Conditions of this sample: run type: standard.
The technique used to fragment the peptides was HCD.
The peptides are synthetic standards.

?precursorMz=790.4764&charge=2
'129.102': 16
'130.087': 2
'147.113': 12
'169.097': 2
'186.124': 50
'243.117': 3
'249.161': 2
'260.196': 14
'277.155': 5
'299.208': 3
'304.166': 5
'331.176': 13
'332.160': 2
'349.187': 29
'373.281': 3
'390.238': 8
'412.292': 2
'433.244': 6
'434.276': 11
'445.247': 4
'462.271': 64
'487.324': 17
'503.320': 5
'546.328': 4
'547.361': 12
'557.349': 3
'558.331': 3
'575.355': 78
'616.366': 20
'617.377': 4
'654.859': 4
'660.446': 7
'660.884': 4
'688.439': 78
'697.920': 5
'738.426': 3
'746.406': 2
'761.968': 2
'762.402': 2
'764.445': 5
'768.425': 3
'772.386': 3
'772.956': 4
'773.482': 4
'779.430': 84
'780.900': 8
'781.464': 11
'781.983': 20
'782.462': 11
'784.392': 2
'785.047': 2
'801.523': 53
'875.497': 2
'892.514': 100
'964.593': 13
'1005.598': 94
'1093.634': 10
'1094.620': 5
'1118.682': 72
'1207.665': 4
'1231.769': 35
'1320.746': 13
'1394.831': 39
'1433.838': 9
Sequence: GKYILIIYENILK
Reliability: 0.99
Modifications: none | Elemental formula: C77H126N16O19 | Calculated mass: 1578.9385 Da | Precursor error: -0.2 ppm | Bonds covered: 12 of 12 | Residues the ladder does not order: none
Fragment ions:
129.102	y1-18
130.087	y1-17
147.113	y1
169.097	b2-17
186.124	b2
249.161	int YI-28
260.196	y2
277.155	int YI
331.176	b3-18
332.160	b3-17
349.187	b3
373.281	y3
390.238	int YIL
434.276	a4
445.247	b4-17
462.271	b4
487.324	y4
503.320	int YILI
547.361	a5
557.349	b5-18
558.331	b5-17
575.355	b5
616.366	y5
660.446	a6
660.884	b11^2
688.439	b6
697.920	y11^2
761.968	y12^2
762.402	y6-17
779.430	y6
801.523	b7
892.514	y7
964.593	b8
1005.598	y8
1093.634	b9
1118.682	y9
1207.665	b10
1231.769	y10
1320.746	b11
1394.831	y11
1433.838	b12